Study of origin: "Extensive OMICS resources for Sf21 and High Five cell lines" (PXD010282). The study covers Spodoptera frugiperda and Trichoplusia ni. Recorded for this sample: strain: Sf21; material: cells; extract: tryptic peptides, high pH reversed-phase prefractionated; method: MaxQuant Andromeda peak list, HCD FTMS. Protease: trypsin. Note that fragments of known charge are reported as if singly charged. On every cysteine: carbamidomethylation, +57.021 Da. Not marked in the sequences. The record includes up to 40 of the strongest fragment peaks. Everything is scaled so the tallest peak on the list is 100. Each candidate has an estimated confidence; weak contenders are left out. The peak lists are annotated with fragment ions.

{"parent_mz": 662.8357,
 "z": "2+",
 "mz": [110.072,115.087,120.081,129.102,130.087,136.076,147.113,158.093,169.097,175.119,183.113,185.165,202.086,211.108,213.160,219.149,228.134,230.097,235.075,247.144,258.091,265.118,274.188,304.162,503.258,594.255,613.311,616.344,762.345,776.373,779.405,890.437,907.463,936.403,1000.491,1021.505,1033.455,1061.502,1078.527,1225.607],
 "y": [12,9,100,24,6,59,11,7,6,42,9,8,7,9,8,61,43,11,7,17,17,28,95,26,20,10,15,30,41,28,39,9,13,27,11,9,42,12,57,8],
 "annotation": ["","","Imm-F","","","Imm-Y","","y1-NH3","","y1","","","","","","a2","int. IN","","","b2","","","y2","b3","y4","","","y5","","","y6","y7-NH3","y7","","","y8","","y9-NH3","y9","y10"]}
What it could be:
1. VFGNQYINDVR (99%)
Mods: none | Calculated mass: 1323.6571 Da | Mass error: -0.2 ppm | Matched intensity: 65% | Cleavages seen: 9 of 10 | Measured neutral mass: 1323.657 Da